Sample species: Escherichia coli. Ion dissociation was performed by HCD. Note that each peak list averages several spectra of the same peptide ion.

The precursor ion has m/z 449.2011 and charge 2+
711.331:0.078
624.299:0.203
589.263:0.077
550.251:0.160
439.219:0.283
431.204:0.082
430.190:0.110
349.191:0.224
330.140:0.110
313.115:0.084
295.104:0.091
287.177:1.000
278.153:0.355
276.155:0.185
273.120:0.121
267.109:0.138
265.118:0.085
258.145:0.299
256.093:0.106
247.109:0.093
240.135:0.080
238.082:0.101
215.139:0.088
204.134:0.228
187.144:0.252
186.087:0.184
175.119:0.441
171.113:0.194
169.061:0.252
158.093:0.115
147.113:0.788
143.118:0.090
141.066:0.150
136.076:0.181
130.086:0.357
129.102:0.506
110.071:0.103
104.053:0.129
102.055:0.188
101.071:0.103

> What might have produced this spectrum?
1. EGSGQYEK (0.99)

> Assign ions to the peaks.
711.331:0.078 y(6)
624.299:0.203 y(5)
589.263:0.077 ?
550.251:0.160 y(4)-NH3
439.219:0.283 y(3)
431.204:0.082 ?
430.190:0.110 ?
349.191:0.224 ?
330.140:0.110 GSGQ internal
313.115:0.084 b(4)-H2O
295.104:0.091 ?
287.177:1.000 ?
278.153:0.355 ?
276.155:0.185 y(2)
273.120:0.121 SGQ internal
267.109:0.138 ?
265.118:0.085 ?
258.145:0.299 y(2)-H2O
256.093:0.106 b(3)-H2O
247.109:0.093 ?
240.135:0.080 ?
238.082:0.101 ?
215.139:0.088 ?
204.134:0.228 ?
187.144:0.252 ?
186.087:0.184 ?
175.119:0.441 ?
171.113:0.194 ?
169.061:0.252 b(2)-H2O
158.093:0.115 ?
147.113:0.788 y(1)
143.118:0.090 ?
141.066:0.150 ?
136.076:0.181 imm. Y
130.086:0.357 y(1)-NH3
129.102:0.506 y(1)-H2O
110.071:0.103 ?
104.053:0.129 ?
102.055:0.188 a(1)
101.071:0.103 imm. Q

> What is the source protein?
3-isopropylmalate dehydrogenase (leuB, P30125), residues 153 to 160.

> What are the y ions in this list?
y1, y2, y3, y5 and y6.